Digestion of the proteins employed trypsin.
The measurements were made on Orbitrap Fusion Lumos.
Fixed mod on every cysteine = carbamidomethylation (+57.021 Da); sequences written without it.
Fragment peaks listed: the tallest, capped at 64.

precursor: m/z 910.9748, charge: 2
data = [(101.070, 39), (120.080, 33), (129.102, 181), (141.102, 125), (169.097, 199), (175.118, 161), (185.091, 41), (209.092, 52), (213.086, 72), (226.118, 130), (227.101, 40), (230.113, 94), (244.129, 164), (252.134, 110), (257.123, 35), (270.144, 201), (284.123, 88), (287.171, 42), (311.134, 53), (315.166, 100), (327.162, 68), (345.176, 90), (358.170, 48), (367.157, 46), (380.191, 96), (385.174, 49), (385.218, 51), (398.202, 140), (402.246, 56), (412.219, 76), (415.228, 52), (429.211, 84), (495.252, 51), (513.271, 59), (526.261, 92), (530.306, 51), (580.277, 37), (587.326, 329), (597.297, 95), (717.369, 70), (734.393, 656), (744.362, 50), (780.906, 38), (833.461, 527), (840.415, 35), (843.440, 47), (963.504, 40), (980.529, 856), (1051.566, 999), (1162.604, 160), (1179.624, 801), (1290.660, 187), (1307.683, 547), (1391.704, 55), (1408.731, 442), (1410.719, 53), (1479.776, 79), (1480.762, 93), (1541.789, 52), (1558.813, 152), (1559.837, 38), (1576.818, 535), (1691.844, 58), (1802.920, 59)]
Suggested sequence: KDPATQQAFVFGQNLR picked at isotope +1
How sure: 0.90
Lower-ranked matches: none
Molecular formula: C81H126N24O24
Theoretical neutral mass: 1818.9377 Da
Matched intensity: 86%
Backbone bonds with an ion: 14 of 15
Explained peaks: imm. Q at 101.070, imm. F at 120.080, internal-PA-CO at 141.102, internal-PA at 169.097, y1+ at 175.118, internal-DP-CO at 185.091, internal-DP at 213.086, b2-H2O+ at 226.118, b2-NH3+ at 227.101, internal-TQ at 230.113, b2+ at 244.129, internal-PAT-H2O at 252.134, internal-QQ at 257.123, internal-PAT at 270.144, internal-DPA at 284.123, internal-TQQ at 358.170, internal-DPAT at 385.174, y3-NH3+ at 385.218, internal-PATQ at 398.202, y3+ at 402.246, b4+ at 412.219, internal-ATQQ at 429.211, b5-H2O+ at 495.252, b5+ at 513.271, internal-PATQQ at 526.261, y4+ at 530.306, y5+ at 587.326, internal-PATQQA at 597.297, y6-NH3+ at 717.369, y6+ at 734.393, y7+ at 833.461, b8+ at 840.415, y8-NH3+ at 963.504, y8+ at 980.529, y9+ at 1051.566, y10-NH3+ at 1162.604, y10+ at 1179.624, y11+ at 1307.683, y12-NH3+ at 1391.704, y12+ at 1408.731, y13+ at 1479.776, y14-H2O+ at 1558.813, y14+ at 1576.818, y15+ at 1691.844